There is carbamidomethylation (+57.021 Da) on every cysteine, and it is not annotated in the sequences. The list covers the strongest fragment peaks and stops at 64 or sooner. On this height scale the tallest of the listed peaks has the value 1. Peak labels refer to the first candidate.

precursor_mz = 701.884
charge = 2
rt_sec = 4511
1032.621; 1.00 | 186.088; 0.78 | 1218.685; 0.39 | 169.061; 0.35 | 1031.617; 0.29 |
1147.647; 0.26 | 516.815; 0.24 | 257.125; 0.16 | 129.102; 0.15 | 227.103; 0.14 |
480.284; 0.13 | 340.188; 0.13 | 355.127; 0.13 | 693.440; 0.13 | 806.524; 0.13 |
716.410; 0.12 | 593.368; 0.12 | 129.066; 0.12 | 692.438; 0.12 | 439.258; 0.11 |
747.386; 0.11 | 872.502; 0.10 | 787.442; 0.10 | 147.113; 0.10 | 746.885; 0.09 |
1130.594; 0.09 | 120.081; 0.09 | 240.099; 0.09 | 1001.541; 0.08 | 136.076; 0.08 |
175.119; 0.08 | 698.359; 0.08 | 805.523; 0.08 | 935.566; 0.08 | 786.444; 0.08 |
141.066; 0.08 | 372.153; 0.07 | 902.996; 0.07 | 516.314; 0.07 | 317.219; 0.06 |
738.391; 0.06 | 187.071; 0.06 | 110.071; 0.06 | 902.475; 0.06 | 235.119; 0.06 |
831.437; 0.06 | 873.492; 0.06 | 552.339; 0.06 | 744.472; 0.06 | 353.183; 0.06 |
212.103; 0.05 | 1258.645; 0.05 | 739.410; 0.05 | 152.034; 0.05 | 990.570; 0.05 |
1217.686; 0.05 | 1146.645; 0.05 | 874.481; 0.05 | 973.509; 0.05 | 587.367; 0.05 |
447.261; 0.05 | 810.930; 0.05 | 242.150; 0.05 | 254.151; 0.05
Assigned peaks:
* 129.10 = y1-18
* 136.08 = immonium Y
* 147.11 = y1
* 169.06 = b2-17
* 186.09 = b2
* 240.10 = b3-17
* 257.13 = b3
* 317.22 = y3
* 340.19 = internal PEI
* 355.13 = b4-17
* 372.15 = b4
* 439.26 = internal PEIV
* 447.26 = internal VLYA
* 480.28 = y4
* 516.31 = y9^2+
* 552.34 = internal PEIVL
* 593.37 = y5
* 692.44 = y6
* 805.52 = y7
* 1031.62 = y9
* 1146.65 = y10
* 1217.69 = y11
Best candidate: GQADPEIVLYAVK (secure)
Calculated monoisotopic mass: 1401.7504 Da
Share of listed intensity explained: 40%
Backbone bonds with an ion: 9 of 12
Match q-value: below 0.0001
Measured neutral mass: 1401.753 Da

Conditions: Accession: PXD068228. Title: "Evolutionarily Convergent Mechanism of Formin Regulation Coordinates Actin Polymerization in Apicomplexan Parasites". The sample originates from Toxoplasma gondii ME49. Recorded for this sample: strain: ME49; extract: in-gel tryptic digest. The sample was digested using trypsin. The instrument was Orbitrap Eclipse.